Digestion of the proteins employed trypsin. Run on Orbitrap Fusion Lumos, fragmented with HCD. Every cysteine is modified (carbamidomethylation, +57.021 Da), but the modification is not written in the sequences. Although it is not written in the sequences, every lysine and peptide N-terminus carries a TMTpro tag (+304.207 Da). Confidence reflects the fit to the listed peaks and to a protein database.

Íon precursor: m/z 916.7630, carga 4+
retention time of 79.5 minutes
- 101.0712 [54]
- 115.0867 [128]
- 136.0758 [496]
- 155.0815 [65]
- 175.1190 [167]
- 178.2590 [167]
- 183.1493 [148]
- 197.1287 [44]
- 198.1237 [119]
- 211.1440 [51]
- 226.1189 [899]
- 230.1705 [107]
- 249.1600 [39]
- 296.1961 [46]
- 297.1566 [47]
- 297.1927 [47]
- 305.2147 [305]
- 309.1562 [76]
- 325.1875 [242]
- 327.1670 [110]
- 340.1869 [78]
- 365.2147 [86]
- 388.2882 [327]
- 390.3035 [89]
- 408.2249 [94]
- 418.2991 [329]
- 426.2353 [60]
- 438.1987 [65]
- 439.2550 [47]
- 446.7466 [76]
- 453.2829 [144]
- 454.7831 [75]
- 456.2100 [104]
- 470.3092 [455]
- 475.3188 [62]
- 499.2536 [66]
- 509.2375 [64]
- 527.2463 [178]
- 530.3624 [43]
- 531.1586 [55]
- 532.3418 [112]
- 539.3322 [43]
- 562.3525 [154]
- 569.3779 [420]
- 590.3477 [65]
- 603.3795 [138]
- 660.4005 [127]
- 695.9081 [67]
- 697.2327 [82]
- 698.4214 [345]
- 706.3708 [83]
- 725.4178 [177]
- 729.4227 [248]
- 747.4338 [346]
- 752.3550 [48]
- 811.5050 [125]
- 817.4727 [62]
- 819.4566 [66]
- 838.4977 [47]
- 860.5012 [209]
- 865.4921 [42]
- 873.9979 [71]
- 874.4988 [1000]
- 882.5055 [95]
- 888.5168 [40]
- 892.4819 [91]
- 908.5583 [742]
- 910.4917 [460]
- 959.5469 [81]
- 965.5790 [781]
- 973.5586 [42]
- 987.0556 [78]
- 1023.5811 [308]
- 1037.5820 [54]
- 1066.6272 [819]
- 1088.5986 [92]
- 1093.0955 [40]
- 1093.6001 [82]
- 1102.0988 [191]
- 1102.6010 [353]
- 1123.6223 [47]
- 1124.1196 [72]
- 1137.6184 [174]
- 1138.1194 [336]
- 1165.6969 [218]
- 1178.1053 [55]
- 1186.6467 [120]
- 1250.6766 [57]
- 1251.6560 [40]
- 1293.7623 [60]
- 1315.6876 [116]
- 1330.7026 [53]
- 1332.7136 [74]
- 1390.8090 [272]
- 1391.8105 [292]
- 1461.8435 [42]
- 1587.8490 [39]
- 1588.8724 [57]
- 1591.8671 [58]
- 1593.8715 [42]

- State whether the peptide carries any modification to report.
  Nope.

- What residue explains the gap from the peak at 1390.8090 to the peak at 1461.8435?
  The gap equals 71.0345 and corresponds to alanine (A), which has a residue mass of 71.0371.

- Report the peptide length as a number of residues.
  Residues: 29.

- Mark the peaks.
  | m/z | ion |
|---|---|
| 175.1190 | y1 +R |
| 470.3092 | y4 +PVV |
| 569.3779 | y5 +V |
| 698.4214 | y6 +E |
| 811.5050 | y7 +I |
| 908.5583 | y8 +P |
| 454.7831 | y8^2 |
| 965.5790 | y9 +G |
| 1066.6272 | y10 +T |
| 1165.6969 | y11 +V |
| 1293.7623 | y12 +Q |
| 1390.8090 | y13 +P |
| 695.9081 | y13^2 |
| 1461.8435 | y14 +A |
| 418.2991 | b1 +I |
| 475.3188 | b2 +G |
| 532.3418 | b3 +G |
| 603.3795 | b4 +A |
| 660.4005 | b5 +G |
| 747.4338 | b6 +S |
| 910.4917 | b7 +Y |
| 1023.5811 | b8 +I |
| 1186.6467 | b9 +Y |
| 1315.6876 | b10 +E |
| 874.4988 | b11^2 +K |
| 987.0556 | b13^2 +PQ |
| 1037.5820 | b14^2 +T |
| 1102.0988 | b15^2 +E |
| 1137.6184 | b16^2 +A |
| 453.2829 | y4-17 |
| 729.4227 | b6-18 |
| 892.4819 | b7-18 |
| 865.4921 | b11-18^2 |
| 1093.0955 | b15-18^2 |
| 1588.8724 | b25-18^2 |
| 390.3035 | a1 |
| 882.5055 | a7 |
| 155.0815 | int GP |
| 183.1493 | int PI-28 |
| 197.1287 | int VP |
| 198.1237 | int PQ-28 |
| 211.1440 | int PI |
| 226.1189 | int PQ |
| 296.1961 | int VPV |
| 297.1566 | int APQ |
| 309.1562 | int PQT-18 |
| 325.1875 | int PQV |
| 327.1670 | int PQT |
| 340.1869 | int PIE |
| 426.2353 | int PQVT |
| 439.2550 | int PIEV |
| 456.2100 | int PQTE |
| 527.2463 | int PQTEA |
| 530.3624 | int KP |
| 562.3525 | int EK |
| 725.4178 | int YEK |
| 838.4977 | int IYEK |
| 101.0712 | imm. Q |
| 136.0758 | imm. Y |
| 305.2147 | intact tag |
| 1093.6001 | b15-18^2 M+1 |
| 1102.6010 | b15^2 M+1 |
| 1138.1194 | b16^2 M+1 |
| 1391.8105 | y13 M+1 |

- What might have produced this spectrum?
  {"IGGAGSYIYEKPQTEAPQVTGPIEVPVVR": "99%"}